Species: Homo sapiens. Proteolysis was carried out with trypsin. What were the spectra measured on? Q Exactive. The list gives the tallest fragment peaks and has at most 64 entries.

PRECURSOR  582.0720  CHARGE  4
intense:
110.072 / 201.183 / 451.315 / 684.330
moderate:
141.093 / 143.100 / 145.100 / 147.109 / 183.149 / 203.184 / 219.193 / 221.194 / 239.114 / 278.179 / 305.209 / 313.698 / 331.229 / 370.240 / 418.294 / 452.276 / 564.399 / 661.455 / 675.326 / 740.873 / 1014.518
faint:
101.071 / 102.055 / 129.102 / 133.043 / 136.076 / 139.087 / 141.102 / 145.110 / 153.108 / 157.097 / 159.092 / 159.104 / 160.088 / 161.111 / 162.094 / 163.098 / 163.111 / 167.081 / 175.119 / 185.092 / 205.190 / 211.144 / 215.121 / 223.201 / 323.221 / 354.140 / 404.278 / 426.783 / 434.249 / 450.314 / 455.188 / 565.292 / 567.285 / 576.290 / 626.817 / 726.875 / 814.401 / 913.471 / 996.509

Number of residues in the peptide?
15 residues.

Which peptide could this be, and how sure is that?
(itraq8)-FTC(cam)TVTHTDLPSPLK(itraq8)
P(correct): 99%

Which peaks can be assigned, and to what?
110.072 is immonium H, 133.043 is immonium C(cam), 157.097 is internal PS-CO, 167.081 is internal PS-H2O, 183.149 is internal LP-CO, 185.092 is internal PS, 211.144 is internal LP, 239.114 is internal TH, 305.209 is intact tag, 331.229 is y3^2+, 354.140 is internal HTD, 451.315 is y1, 452.276 is b1, 455.188 is internal THTD, 564.399 is y2, 567.285 is b7-H2O^2+, 576.290 is b7^2+, 626.817 is b8^2+, 661.455 is y3, 675.326 is b9-H2O^2+, 684.330 is b9^2+, 740.873 is b10^2+, 814.401 is b4, 913.471 is b5, 996.509 is b6-H2O, 1014.518 is b6

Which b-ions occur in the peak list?
b1, b4, b5, b6, b7, b8, b9 and b10.

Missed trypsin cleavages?
There are none.